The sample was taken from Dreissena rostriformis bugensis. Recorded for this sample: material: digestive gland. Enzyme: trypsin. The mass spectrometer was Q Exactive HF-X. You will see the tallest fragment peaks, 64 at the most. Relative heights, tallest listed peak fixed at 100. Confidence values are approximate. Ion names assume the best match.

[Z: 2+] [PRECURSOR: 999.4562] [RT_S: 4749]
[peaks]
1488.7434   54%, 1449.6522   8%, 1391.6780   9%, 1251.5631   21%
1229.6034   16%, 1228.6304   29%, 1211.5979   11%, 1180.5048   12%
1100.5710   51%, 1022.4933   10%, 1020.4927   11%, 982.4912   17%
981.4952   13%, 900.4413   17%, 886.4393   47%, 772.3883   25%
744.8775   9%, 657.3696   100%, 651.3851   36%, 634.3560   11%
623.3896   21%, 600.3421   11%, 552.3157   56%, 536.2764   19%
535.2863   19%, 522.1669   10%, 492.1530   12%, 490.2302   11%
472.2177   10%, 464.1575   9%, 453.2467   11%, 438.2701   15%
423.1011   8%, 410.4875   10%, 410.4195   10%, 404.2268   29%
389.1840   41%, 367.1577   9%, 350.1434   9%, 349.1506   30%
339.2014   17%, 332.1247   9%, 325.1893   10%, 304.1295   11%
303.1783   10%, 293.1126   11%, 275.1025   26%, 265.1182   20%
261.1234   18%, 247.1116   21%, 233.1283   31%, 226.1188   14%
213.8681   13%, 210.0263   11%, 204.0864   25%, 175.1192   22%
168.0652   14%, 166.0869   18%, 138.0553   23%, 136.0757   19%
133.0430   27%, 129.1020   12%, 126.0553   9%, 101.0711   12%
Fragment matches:
175.12 → y1 +R
303.18 → y2 +Q
404.23 → y3 +T
600.34 → y5 +PV
657.37 → y6 +G
772.39 → y7 +D
886.44 → y8 +N
1100.57 → y10 +TL
1228.63 → y11 +Q
1488.74 → y13 +PY
744.88 → y13²⁺
293.11 → b2 +EY
982.49 → y9-NH3
1211.60 → y11-NH3
275.10 → b2-H2O
332.12 → b3-H2O
492.15 → b4-H2O
265.12 → a2
233.13 → internal PY-CO
261.12 → internal PY
389.18 → internal PYQ
490.23 → internal PYQT
101.07 → Imm-Q
133.04 → Imm-C(cam)
136.08 → Imm-Y
Sequence: EYGC[+57.0215]PYQTLNDGPVTQR (0.99)
Modifications: carbamidomethylation on C4 | Theoretical neutral mass: 1996.8949 Da | Precursor error: +1.5 ppm | Intensity explained: 52% | Bond coverage: 11 of 16 | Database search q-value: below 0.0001 | Neutral mass: 1996.898 Da | Order not fixed by the main ion series: E1-Y2, G3-C4, P5-Y6, T8-L9, P13-V14